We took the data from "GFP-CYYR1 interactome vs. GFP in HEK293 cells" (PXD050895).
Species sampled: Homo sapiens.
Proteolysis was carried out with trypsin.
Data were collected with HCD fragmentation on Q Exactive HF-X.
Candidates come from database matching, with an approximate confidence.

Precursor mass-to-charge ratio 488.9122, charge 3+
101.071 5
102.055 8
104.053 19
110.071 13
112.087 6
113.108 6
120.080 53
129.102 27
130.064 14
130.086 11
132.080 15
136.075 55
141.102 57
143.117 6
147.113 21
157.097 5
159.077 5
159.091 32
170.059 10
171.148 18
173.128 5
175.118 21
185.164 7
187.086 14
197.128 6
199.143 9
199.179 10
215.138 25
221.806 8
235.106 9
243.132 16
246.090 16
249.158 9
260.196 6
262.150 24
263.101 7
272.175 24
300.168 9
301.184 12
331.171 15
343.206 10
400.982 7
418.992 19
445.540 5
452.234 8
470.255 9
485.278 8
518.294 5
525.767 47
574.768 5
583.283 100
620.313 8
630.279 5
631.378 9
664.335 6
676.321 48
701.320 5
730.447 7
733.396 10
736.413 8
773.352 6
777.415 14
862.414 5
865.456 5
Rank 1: LWDFIENRESR
Reliability: high, 99%
Modifications: none; Molecular formula: C65H97N19O20; Theoretical neutral mass: 1463.7157 Da; Intensity explained: 41%; Protein match: E3 ubiquitin-protein ligase makorin-2 (MKRN2, Q9H000); Position in protein: 378-388; Residues the ladder does not order: I5-E6, N7-E9
Peak annotations: [(102.055, "imm. E"), (112.087, "imm. R-NH3"), (120.080, "imm. F"), (159.091, "imm. W"), (175.118, "y1"), (262.150, "y2"), (272.175, "a2"), (300.168, "b2"), (331.171, "y5++"), (452.234, "y7++"), (525.767, "y8++"), (574.768, "y9-NH3++"), (583.283, "y9++"), (676.321, "y10++"), (773.352, "y6-NH3")]